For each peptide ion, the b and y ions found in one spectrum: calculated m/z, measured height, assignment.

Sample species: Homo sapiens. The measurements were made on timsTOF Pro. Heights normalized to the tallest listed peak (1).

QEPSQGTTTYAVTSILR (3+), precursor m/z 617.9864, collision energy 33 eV
(258.1085 0.12) = b2
(288.2030 0.06) = y2
(355.1612 0.16) = b3
(401.2871 0.14) = y3
(442.1932 0.13) = b4
(488.3191 0.42) = y4
(512.2953 0.09) = y9++
(570.2518 0.05) = b5
(589.3668 1.00) = y5
(613.3430 0.03) = y11++
(627.2733 0.07) = b6
(688.4352 0.67) = y6
(705.8830 0.09) = y13++
(728.3210 0.16) = b7
(749.3990 0.03) = y14++
(759.4723 0.74) = y7
(797.9254 0.06) = y15++
(829.3687 0.03) = b8
(862.4467 0.04) = y16++
(922.5356 0.42) = y8
(930.4163 0.12) = b9
(1023.5833 0.09) = y9
(1093.4796 0.03) = b10
(1124.6310 0.07) = y10
(1164.5167 0.03) = b11

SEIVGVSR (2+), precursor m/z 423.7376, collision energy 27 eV
(262.1510 0.41) = y2
(330.1660 0.52) = b3
(361.2194 0.34) = y3
(418.2408 0.45) = y4
(517.3093 1.00) = y5
(630.3933 0.67) = y6

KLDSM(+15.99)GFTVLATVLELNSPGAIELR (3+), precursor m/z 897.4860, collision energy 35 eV
(209.1264 0.97) = y3++
(357.2133 0.99) = b3
(417.2456 0.59) = y3
(554.7890 0.82) = b10++
(590.3076 0.53) = b11++
(601.3668 0.49) = y5
(640.8314 0.54) = b12++
(656.3670 0.82) = y12++
(690.3656 0.65) = b13++
(705.9012 0.86) = y13++
(746.9077 0.66) = b14++
(755.4410 1.00) = y7
(756.4250 0.30) = y14++
(795.3705 0.48) = b7
(811.4290 0.52) = b15++
(842.4730 0.66) = y8
(867.9709 0.43) = b16++
(924.9924 0.68) = b17++
(956.5160 0.43) = y9
(968.5084 0.80) = b18++
(995.4866 0.54) = b9
(1069.6000 0.68) = y10
(1124.1063 0.42) = y21++
(1137.6061 0.59) = b22++
(1198.6426 0.21) = y11
(1258.6694 0.34) = b24++
(1311.7267 0.30) = y12
(1379.7239 0.34) = b13

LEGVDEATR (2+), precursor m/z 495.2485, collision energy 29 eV
(347.2037 0.22) = y3
(476.2463 0.07) = y4
(591.2733 0.27) = y5
(690.3417 0.22) = y6
(747.3632 1.00) = y7
(876.4058 0.14) = y8

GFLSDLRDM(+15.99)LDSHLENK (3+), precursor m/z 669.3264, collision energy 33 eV
(261.1557 0.62) = y2
(318.1812 0.56) = b3
(390.1983 0.71) = y3
(503.2824 0.66) = y4
(640.3030 0.95) = b11++
(640.3413 0.67) = y5
(683.8190 0.72) = b12++
(743.8696 0.75) = y12++
(844.8990 0.52) = y14++
(901.4411 1.00) = y15++
(904.4523 0.70) = b8
(955.4843 0.43) = y8

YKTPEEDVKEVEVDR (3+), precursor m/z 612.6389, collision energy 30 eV
(389.2143 0.38) = y3
(393.2133 0.32) = b3
(437.7351 0.42) = y7++
(518.2569 0.40) = y4
(609.3041 0.55) = y10++
(617.3253 0.36) = y5
(673.8253 0.32) = y11++
(722.3517 0.60) = y12++
(724.3512 0.40) = b12++
(746.3679 0.44) = y6
(772.8755 0.49) = y13++
(773.8854 0.48) = b13++
(831.3989 0.19) = b14++
(836.9230 0.31) = y14++
(863.3781 0.36) = b7
(874.4629 0.24) = y7
(962.4465 0.25) = b8
(973.5313 1.00) = y8
(1090.5415 0.42) = b9
(1217.6008 0.29) = y10
(1219.5841 0.44) = b10

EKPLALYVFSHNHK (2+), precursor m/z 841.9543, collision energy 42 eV
(468.2816 0.51) = b4
(539.3188 1.00) = b5
(622.3056 0.59) = y5
(769.3740 0.85) = y6
(868.4424 0.79) = y7
(914.5346 0.99) = b8
(1031.5057 0.48) = y8
(1144.5898 0.88) = y9
(1215.6270 0.57) = y10
(1425.7638 0.53) = y12

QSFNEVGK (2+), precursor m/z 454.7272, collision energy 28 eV
(303.2027 0.69) = y3
(432.2453 0.50) = y4
(546.2882 0.56) = y5
(693.3566 0.60) = y6
(780.3887 1.00) = y7

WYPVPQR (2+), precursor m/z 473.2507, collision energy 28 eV
(350.1499 0.21) = b2
(400.2303 0.17) = y3
(499.2987 0.19) = y4
(596.3515 1.00) = y5
(759.4148 0.18) = y6

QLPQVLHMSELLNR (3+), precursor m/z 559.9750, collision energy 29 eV
(402.2459 0.40) = y3
(500.2556 0.65) = y8++
(515.3300 0.51) = y4
(556.7977 0.69) = y9++
(644.3726 0.39) = y5
(718.8876 0.49) = y12++
(731.4046 1.00) = y6
(862.4451 0.76) = y7
(999.5040 0.30) = y8
(1112.5881 0.54) = y9
(1211.6565 0.31) = y10

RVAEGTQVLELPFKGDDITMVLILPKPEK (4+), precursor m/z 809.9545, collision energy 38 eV
(371.6957 0.85) = b7++
(373.2082 0.45) = y3
(421.2299 0.46) = b8++
(456.2565 0.70) = b4
(501.3031 0.56) = y4
(518.8419 0.73) = y9++
(542.2933 0.81) = b10++
(598.3559 0.71) = y5
(634.8860 0.84) = y11++
(691.4280 0.97) = y12++
(711.4399 0.73) = y6
(742.3842 0.48) = b7
(813.4541 0.47) = b15++
(824.5240 0.88) = y7
(841.4526 0.68) = b8
(928.4811 1.00) = b17++
(937.6081 0.50) = y8
(954.5367 0.46) = b9
(985.0231 0.70) = b18++
(1035.5470 0.96) = b19++
(1083.5793 0.76) = b10
(1101.0671 0.47) = b20++
(1142.1371 0.58) = y20++
(1150.6014 0.68) = b21++
(1198.6791 0.65) = y21++
(1207.1434 0.47) = b22++

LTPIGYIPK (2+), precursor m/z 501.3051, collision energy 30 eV
(244.1656 0.49) = y2
(357.2496 0.39) = y3
(520.3130 0.54) = y4
(577.3344 0.45) = y5
(690.4185 1.00) = y6
(787.4713 0.86) = y7
(888.5189 0.26) = y8